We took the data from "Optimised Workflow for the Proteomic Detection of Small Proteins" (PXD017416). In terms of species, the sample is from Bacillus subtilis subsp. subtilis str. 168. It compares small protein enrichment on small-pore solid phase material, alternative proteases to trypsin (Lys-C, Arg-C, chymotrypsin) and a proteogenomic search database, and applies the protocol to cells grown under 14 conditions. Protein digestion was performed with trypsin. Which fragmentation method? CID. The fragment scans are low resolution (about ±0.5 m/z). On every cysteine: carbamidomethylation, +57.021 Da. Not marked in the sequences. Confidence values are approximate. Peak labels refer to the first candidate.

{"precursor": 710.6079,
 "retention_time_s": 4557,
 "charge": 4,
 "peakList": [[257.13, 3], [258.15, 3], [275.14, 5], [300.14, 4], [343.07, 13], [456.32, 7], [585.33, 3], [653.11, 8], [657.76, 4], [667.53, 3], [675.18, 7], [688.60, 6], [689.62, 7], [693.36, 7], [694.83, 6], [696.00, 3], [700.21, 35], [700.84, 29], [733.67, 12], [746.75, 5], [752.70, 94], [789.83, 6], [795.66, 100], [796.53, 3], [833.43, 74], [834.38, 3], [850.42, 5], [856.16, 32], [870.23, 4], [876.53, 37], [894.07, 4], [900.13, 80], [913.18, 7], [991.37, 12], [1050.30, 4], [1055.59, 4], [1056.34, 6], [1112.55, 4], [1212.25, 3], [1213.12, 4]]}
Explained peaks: 275.14 y2 +QK; 1050.30 y20^2; 700.84 y20^3; 733.67 y21^3 +V; 752.70 y22^3 +G; 795.66 y23^3 +E; 833.43 y24^3 +L; 876.53 y25^3 +E; 900.13 y26^3 +A; 343.07 b3 +[+43.0058]-VAE; 456.32 b4 +L; 585.33 b5 +E; 856.16 b25^3; 257.13 y2-18; 258.15 y2-17
Possible peptides:
  [+43.0058]-VAELEGVPGASATRERGSGFHNIADQK, less likely, 35%
  none of these, more likely than not, 65%